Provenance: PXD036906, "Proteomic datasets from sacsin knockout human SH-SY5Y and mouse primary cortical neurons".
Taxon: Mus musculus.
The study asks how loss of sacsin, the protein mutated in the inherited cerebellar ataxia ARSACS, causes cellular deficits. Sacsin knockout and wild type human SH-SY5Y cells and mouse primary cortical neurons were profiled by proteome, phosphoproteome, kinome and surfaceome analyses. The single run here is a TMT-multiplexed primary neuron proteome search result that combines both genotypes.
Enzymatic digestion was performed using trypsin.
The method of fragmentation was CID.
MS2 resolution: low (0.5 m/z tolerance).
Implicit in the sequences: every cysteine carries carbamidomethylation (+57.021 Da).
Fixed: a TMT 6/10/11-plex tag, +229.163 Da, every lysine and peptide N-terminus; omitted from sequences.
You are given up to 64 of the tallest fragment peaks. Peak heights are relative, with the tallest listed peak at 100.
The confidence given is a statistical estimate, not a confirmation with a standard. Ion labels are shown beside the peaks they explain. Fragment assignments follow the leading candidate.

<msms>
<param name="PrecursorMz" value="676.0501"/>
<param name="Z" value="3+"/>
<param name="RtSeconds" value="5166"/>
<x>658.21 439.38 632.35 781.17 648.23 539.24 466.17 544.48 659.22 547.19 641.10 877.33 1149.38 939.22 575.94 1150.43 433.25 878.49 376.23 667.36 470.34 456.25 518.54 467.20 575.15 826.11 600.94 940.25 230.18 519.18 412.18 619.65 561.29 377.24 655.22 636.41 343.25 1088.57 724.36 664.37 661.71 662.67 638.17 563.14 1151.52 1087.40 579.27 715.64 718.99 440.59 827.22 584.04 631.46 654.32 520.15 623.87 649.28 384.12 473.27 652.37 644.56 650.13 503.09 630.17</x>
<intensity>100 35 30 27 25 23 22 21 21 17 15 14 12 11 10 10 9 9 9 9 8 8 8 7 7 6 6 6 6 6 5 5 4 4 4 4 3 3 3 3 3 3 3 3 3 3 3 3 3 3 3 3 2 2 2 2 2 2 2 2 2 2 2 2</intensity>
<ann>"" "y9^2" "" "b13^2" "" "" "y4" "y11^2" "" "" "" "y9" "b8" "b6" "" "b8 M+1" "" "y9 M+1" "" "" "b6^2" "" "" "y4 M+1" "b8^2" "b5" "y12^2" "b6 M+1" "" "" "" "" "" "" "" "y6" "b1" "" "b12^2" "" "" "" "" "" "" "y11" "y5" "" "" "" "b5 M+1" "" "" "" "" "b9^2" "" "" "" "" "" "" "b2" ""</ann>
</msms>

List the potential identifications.
LCPPELPIPGSGLPPPR
Match probability: 99%